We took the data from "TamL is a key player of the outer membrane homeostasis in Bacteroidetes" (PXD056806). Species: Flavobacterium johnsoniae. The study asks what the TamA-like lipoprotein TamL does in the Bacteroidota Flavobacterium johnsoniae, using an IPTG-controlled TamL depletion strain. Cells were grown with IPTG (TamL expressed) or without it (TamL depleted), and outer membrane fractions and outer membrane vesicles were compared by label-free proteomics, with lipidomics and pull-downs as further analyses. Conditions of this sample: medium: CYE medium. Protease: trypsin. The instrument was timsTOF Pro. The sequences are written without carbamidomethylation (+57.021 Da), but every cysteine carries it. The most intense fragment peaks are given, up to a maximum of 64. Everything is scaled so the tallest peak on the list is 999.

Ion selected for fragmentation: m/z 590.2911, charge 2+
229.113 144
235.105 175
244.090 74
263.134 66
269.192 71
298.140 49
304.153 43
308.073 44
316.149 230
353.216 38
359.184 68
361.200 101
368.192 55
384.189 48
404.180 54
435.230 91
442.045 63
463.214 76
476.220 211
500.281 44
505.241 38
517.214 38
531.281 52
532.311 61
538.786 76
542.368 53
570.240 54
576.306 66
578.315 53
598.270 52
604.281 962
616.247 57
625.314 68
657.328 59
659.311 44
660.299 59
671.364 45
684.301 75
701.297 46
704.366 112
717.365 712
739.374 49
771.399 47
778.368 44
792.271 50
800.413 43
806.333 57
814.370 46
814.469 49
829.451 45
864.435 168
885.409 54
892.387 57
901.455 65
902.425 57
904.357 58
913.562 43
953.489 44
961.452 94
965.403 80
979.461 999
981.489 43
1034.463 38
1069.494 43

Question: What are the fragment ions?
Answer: 361.200 y2 | 476.220 y3 | 604.281 y4 | 717.365 y5 | 359.184 y5^2+ | 864.435 y6 | 979.461 y7 | 316.149 b3 | 463.214 b4 | 576.306 b5 | 704.366 b6 | 961.452 y7-18 | 298.140 b3-18 | 244.090 internal-QD

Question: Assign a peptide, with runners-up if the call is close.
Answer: SLDFIQDWR (0.99)